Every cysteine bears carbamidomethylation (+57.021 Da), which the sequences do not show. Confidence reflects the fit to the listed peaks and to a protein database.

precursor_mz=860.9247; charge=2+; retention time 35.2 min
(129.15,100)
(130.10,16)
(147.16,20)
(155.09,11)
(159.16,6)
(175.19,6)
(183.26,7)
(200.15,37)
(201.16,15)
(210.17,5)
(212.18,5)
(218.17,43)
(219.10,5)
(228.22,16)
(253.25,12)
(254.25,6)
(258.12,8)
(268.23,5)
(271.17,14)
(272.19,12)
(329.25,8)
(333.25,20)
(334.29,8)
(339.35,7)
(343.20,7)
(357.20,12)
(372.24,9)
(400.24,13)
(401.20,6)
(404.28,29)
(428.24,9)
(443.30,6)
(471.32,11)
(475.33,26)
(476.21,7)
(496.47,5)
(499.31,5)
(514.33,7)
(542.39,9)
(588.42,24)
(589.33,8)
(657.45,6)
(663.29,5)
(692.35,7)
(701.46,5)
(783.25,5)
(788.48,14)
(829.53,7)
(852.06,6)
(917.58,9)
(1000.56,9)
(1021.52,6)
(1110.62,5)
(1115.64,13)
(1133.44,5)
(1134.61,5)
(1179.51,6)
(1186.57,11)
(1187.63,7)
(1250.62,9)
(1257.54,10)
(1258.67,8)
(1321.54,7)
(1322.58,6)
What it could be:
1. AKAEAADM(ox)Q(deam)SILAADAK: 99%
Molecular formula: C71H121N19O28S | Calculated monoisotopic mass: 1719.8349 Da | Mass error: -0.0 ppm | Intensity explained: 65% | Bond coverage: 15 of 16 | Neutral mass: 1719.835 Da | Order not fixed by the main ion series: A1-K2
Annotation:
- y1-H2O, 129.15
- y1, 147.16
- b2-NH3, 183.26
- b2, 200.15
- y2, 218.17
- b3-H2O, 253.25
- b3, 271.17
- y3, 333.25
- a4, 372.24
- b4, 400.24
- y4, 404.28
- a5, 443.30
- b5, 471.32
- y5, 475.33
- y5 isotope, 476.21
- a6, 514.33
- b6, 542.39
- y6, 588.42
- y6 isotope, 589.33
- b7, 657.45
- y7, 701.46
- y8, 788.48
- parent-H2O++, 852.06
- y9, 917.58
- b11-H2O, 1115.64
- b11, 1133.44
- y11, 1179.51
- y12, 1250.62
- y13, 1321.54
- y13 isotope, 1322.58

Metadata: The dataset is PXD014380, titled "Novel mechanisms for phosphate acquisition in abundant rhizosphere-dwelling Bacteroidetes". The sample material stems from Flavobacterium sp. 316. Sample conditions: strain: DSM2064 (UW101); treatment: phosphate deplete; dose: 50 µM KH2PO4; medium: Minimal A medium with glucose. The peptides result from digestion with trypsin. Instrument of acquisition: Orbitrap Fusion ETD. MS2 resolution: low (0.5 m/z tolerance).